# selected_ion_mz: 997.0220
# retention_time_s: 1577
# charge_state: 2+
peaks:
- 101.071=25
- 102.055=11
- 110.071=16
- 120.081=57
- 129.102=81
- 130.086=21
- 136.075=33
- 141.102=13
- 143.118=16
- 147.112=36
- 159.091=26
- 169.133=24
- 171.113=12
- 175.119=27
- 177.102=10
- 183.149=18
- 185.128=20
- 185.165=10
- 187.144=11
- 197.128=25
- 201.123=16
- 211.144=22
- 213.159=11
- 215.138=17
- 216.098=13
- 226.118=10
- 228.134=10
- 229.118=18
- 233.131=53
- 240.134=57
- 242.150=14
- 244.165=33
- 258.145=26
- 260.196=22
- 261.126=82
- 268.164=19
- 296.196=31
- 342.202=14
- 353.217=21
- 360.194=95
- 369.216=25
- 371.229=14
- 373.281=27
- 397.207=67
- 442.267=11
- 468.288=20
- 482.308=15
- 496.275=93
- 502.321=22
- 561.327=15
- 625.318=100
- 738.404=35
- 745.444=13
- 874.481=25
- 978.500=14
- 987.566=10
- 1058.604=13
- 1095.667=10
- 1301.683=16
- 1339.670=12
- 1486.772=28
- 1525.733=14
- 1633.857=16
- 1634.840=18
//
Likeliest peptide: M(+15.99)LVFGQDQAIEALTEAIK
Match confidence: fairly high, 90%
Error: +2.8 ppm; Intensity explained: 39%; Backbone bonds with an ion: 11 of 17; Neutral mass: 1992.029 Da; Stretches of unproven order: M1-L2, G5-Q6, D7-Q8, A12-L13, T14-A16
Peak labels: 147.11 y1; 260.20 y2; 561.33 y5; 745.44 y7; 874.48 y8; 987.57 y9; 1058.60 y10; 1301.68 y12; 1486.77 y14; 261.13 b2; 360.19 b3; 129.10 y1-H2O; 130.09 y1-NH3; 442.27 y4-H2O; 197.13 b2-CH4SO; 296.20 b3-CH4SO; 233.13 a2; 101.07 imm(Q); 102.06 imm(E); 120.08 imm(F)

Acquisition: The peptides come from proteins digested with trypsin. Spectra were recorded on Q Exactive HF using HCD fragmentation.